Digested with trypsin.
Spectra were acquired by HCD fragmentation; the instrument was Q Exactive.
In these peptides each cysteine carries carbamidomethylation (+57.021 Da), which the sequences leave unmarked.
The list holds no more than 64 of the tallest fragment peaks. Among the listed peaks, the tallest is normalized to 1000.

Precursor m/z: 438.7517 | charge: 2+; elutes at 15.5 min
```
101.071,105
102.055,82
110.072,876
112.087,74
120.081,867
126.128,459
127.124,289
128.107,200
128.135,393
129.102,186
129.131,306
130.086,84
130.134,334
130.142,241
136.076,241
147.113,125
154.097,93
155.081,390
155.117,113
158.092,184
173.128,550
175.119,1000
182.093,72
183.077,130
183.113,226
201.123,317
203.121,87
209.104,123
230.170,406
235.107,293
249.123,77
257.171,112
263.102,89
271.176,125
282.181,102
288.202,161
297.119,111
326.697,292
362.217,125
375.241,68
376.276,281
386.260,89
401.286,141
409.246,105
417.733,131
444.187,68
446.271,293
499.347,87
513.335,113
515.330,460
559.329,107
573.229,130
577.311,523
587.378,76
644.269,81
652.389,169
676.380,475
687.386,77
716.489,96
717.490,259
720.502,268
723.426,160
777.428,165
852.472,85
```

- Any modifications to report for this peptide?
  No modifications to list.

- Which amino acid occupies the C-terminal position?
  R, arginine.

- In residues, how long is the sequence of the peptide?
  It contains 8 residues.

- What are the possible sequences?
  - VTVMASLR: 0.99

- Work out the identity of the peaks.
  R-17 immonium at 112.087; y1-17 at 158.092; a2 at 173.128; y1 at 175.119; b2-18 at 183.113; b2 at 201.123; y2-17 at 271.176; b3-18 at 282.181; y2 at 288.202; y4 at 446.271; y5 at 577.311; y6 at 676.380; y7 at 777.428
Likely also present: QADFEAHNILR (3+, m/z 438.56): y3 at 401.286; y4 at 515.330; y5 at 652.389; y6 at 723.426; y7 at 852.472